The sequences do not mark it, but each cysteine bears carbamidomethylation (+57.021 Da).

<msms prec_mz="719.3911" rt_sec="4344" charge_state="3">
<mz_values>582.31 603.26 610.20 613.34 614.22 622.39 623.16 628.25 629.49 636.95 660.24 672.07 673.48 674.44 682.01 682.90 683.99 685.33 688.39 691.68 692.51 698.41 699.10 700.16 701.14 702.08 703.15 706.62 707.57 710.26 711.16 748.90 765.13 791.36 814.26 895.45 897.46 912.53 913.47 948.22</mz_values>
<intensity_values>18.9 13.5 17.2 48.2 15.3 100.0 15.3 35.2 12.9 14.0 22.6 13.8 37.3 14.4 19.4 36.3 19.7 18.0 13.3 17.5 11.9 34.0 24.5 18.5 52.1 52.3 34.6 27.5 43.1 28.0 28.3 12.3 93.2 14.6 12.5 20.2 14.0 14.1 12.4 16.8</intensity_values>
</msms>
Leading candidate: AENITVVSVPGSFEIPVAAQK [toss-up, 60%]
Observed mass: 2155.151 Da
Interpreted peaks: 613.34 (y6) | 622.39 (y12^2+) | 672.07 (y13^2+) | 765.13 (y15^2+) | 628.25 (b6) | 895.45 (b9-H2O) | 614.22 (y6 iso1)

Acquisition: For digestion, trypsin was used. The technique used to fragment the peptides was CID. MS2 resolution: low (0.5 m/z tolerance).